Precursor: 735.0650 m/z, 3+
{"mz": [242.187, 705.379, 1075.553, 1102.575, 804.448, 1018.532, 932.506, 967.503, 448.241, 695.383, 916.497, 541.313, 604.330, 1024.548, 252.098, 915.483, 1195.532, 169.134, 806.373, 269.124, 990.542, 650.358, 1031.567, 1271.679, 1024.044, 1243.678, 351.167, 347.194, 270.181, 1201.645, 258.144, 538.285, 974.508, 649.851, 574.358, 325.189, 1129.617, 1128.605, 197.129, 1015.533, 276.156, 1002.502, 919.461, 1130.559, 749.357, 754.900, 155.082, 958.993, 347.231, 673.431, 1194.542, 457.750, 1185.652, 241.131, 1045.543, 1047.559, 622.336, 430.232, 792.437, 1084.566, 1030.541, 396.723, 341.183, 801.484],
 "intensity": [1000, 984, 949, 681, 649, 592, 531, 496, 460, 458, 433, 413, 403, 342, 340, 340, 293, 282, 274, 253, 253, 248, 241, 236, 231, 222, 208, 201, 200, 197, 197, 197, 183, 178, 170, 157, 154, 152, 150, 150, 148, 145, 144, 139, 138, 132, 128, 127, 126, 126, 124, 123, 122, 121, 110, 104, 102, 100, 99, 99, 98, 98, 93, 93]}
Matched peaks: y2 at 276.156, y3 at 347.194, y4 at 448.241, y6 at 604.330, y7 at 705.379, y8 at 804.448, y9 at 932.506, y10 at 1031.567, y12 at 1185.652, y15²⁺ at 754.900, y19²⁺ at 967.503, y20²⁺ at 1024.044, b2 at 270.181, b4 at 541.313, b6 at 695.383, b7 at 792.437, b7²⁺ at 396.723, b9 at 1018.532, b10 at 1075.553, b10²⁺ at 538.285, b12 at 1271.679, y2-H2O at 258.144, y4-H2O at 430.232, y9-NH3 at 915.483, y9-H2O²⁺ at 457.750, y19-NH3²⁺ at 958.993, y20-NH3²⁺ at 1015.533, a2 at 242.187, a9 at 990.542, a10 at 1047.559, a12 at 1243.678, int(PG) at 155.082, int(PV-CO) at 169.134, int(PV) at 197.129, int(PVQ) at 325.189, y20²⁺ 13C at 1024.548
Proposed sequence: (cam)-VLDRPGPPEGPVQVTGVTAEK
Reliability: likely, 65%
Close rivals: something else [unlikely, 35%]
Measured neutral mass: 2202.173 Da

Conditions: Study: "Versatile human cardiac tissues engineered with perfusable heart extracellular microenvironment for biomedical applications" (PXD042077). Sample source (organism): Sus scrofa domesticus. Recorded for this sample: material: decellularized heart extracellular matrix hydrogel. The proteins had been digested by trypsin. Instrument: Q Exactive HF, HCD.